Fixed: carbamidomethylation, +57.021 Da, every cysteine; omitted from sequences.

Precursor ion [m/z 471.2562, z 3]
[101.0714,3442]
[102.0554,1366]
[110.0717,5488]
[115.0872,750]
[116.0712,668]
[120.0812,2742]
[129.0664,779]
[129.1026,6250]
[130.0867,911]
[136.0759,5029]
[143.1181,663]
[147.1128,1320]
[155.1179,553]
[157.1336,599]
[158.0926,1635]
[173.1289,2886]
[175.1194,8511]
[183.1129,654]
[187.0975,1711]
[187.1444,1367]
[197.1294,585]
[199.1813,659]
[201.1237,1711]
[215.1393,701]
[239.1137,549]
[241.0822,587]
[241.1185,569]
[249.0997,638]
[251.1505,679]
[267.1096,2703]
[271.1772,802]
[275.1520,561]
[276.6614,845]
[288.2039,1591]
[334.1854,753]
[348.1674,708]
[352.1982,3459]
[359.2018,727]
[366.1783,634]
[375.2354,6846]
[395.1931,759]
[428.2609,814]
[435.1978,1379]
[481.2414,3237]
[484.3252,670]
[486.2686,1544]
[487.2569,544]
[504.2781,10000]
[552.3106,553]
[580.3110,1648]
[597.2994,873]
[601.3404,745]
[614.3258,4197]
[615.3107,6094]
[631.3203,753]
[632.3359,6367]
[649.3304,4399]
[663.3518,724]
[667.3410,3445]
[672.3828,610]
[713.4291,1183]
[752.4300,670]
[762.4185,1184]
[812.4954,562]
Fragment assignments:
y1 147.1128
y8 632.3359
b5 580.3110
b6 667.3410
y1-H2O 129.1026
y1-NH3 130.0867
y2-NH3 201.1237
y8-H2O 614.3258
y8-NH3 615.3107
b6-H2O 649.3304
b7-H2O 762.4185
a2 197.1294
a5 552.3106
Imm-Q 101.0714
Candidates: {"[Gln->pyro-Glu]-QLQNISLAAASGGAK": 0.90}
Formula: C60H102N18O21 | Calculated mass: 1410.7467 Da | Explained intensity: 33% | Backbone bonds with an ion: 4 of 14 | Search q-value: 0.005 | Source protein: Cytoplasmic dynein 1 heavy chain 1 (DYNC1H1, Q14204) | Residues: 4488-4502 | Organism: Homo sapiens

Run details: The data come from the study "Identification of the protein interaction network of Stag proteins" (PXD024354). The sample was obtained from Homo sapiens. Sample details: strain: HCT116 RAD21-mAID-mClover OsTIR1; material: chromatin-bound protein immunoprecipitate. Enzyme: trypsin. The mass spectrometer used for acquisition was Q Exactive. Where isotope peaks gave a fragment's charge, it was converted to its singly charged m/z.